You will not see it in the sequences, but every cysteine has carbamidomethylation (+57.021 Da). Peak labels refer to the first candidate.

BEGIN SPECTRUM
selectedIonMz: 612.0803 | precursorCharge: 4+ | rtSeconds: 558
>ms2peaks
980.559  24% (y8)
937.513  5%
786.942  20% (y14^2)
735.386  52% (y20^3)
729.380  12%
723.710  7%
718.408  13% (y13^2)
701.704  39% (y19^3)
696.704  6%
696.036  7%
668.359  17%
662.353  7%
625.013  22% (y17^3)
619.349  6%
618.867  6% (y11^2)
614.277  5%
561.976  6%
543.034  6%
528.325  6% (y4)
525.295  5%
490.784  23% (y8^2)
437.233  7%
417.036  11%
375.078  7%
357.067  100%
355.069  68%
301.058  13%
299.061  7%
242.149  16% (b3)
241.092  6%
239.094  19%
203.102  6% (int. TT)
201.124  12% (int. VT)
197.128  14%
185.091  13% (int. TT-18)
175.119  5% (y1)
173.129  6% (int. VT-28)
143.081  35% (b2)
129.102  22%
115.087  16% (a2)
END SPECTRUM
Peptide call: AAVTTETAQHAQGAKPQVQPQKR
Estimated probability: 0.90
Chemical formula: C103H173N35O34
Monoisotopic mass: 2444.2884 Da
Matched intensity: 46%
Protein match: Ferrochelatase, mitochondrial (FECH, P22830)
Position in protein: 43-65
Organism: Homo sapiens

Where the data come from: organism=Homo sapiens. Fragmentation | HCD.